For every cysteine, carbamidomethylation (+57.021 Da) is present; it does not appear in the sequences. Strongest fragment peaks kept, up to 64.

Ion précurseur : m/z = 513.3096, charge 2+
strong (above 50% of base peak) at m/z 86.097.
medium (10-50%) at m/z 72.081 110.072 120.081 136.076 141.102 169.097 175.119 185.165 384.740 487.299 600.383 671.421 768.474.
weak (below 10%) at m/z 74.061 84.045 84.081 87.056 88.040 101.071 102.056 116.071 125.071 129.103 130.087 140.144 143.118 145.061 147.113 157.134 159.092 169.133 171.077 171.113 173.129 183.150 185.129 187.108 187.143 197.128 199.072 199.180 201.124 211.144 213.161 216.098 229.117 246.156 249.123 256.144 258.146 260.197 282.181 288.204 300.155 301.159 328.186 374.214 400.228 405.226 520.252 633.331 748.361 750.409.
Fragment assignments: 175.119 -> y1, 246.156 -> y2, 374.214 -> y3, 487.299 -> y4, 600.383 -> y5, 671.421 -> y6, 768.474 -> y7, 384.740 -> y7^2, 145.061 -> b2, 258.146 -> b3, 141.102 -> internal PA-CO, 143.118 -> internal GI-CO, 157.134 -> internal AL-CO, 169.097 -> internal PA, 171.113 -> internal GI, 183.150 -> internal IP-CO, 185.129 -> internal AL, 211.144 -> internal IP, 282.181 -> internal IPA, 84.045 -> imm(Q-NH3), 86.097 -> imm(L/I), 101.071 -> imm(Q)
Best candidate: SGIPALLQAR
ID confidence: confident
Other candidates: none in contention
PTMs: none | Elemental formula: C45H80N14O13 | Monoisotopic mass: 1024.6029 Da | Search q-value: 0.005 | Taxon: Caenorhabditis elegans | Observed mass: 1024.605 Da | Termini: one end was not made by the enzyme | Order not fixed by the main ion series: S1-G2

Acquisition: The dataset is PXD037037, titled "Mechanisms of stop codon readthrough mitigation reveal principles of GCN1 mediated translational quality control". The study covers Caenorhabditis elegans and Homo sapiens. Digestion of the proteins employed trypsin. MS2 spectra: HCD, acquired on Q Exactive HF.